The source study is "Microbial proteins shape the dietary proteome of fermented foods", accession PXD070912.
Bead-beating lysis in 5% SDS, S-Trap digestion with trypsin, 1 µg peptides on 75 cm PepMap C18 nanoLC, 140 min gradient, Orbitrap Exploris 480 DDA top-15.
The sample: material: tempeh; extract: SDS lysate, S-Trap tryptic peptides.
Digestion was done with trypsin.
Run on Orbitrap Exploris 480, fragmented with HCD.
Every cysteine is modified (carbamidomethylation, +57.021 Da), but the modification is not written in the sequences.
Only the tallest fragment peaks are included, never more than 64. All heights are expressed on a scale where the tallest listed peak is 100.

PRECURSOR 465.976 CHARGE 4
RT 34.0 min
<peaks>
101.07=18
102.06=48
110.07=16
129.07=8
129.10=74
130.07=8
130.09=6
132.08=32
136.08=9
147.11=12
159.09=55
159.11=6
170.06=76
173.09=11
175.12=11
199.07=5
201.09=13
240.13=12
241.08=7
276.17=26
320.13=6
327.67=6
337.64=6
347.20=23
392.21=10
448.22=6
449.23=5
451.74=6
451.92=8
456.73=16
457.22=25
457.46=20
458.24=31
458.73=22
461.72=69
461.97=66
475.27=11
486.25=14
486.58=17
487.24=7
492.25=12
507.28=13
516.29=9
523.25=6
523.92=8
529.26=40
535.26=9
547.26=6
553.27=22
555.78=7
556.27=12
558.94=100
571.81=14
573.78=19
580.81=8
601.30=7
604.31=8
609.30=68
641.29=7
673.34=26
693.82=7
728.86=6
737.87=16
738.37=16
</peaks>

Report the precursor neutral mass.
M = (m/z − 1.00728) × 4 = 1859.875 Da.

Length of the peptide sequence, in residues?
Residues: 15.

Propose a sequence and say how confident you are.
WAEEKAEREQEQATR
Estimated confidence: high

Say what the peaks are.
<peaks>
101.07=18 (imm. Q)
102.06=48 (imm. E)
110.07=16 (?)
129.07=8 (?)
129.10=74 (?)
130.07=8 (?)
130.09=6 (?)
132.08=32 (?)
136.08=9 (?)
147.11=12 (?)
159.09=55 (imm. W)
159.11=6 (?)
170.06=76 (?)
173.09=11 (AT internal)
175.12=11 (y1)
199.07=5 (?)
201.09=13 (AE internal)
240.13=12 (?)
241.08=7 (?)
276.17=26 (y2)
320.13=6 (?)
327.67=6 (?)
337.64=6 (?)
347.20=23 (y3)
392.21=10 (?)
448.22=6 (?)
449.23=5 (y11(3+))
451.74=6 (?)
451.92=8 (?)
456.73=16 (?)
457.22=25 (?)
457.46=20 (?)
458.24=31 (y4-NH3)
458.73=22 (?)
461.72=69 (precursor-NH3(4+))
461.97=66 (precursor-NH3(4+) iso1)
475.27=11 (y4)
486.25=14 (?)
486.58=17 (?)
487.24=7 (?)
492.25=12 (y12(3+))
507.28=13 (?)
516.29=9 (?)
523.25=6 (?)
523.92=8 (?)
529.26=40 (b13(3+))
535.26=9 (y13(3+))
547.26=6 (?)
553.27=22 (?)
555.78=7 (?)
556.27=12 (b9-H2O(2+))
558.94=100 (y14(3+))
571.81=14 (?)
573.78=19 (y9(2+))
580.81=8 (?)
601.30=7 (?)
604.31=8 (y5)
609.30=68 (y10(2+))
641.29=7 (?)
673.34=26 (y11(2+))
693.82=7 (b11(2+))
728.86=6 (y12-H2O(2+))
737.87=16 (y12(2+))
738.37=16 (y12(2+) iso1)
</peaks>